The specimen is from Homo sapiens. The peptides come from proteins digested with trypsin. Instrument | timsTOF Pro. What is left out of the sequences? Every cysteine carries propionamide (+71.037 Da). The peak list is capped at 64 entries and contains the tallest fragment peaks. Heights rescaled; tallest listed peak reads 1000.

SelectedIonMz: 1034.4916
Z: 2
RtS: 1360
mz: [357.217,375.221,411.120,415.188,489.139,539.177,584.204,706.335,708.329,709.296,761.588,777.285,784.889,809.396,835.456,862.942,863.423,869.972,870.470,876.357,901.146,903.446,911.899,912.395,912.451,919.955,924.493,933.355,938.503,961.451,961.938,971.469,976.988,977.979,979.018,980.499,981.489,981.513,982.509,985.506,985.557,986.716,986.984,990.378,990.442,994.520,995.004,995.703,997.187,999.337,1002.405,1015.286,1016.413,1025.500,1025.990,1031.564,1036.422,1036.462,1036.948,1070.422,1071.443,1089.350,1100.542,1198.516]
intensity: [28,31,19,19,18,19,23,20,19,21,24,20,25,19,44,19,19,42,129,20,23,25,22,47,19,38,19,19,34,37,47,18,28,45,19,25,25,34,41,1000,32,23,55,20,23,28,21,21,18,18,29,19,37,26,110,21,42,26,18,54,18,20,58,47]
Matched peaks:
y3 +EVK	375.22
y9	870.47
y16(2+)	835.46
b8	933.36
b9 +H	1070.42
b10 +K	1198.52
b17(2+)	911.90
b18(2+) +V	961.45
y3-H2O	357.22
y17-H3PO4(2+)	869.97
b10-H3PO4	1100.54
b18-H3PO4(2+)	912.45
parent-H3PO4(2+)	985.51
parent-H2O(2+)	1025.50
parent-NH3(2+)	1025.99
b17(2+) 13C	912.40
Peptide: CGS(ph)LGNIHHKPGGGQVEVK [75%]
Observed mass: 2066.969 Da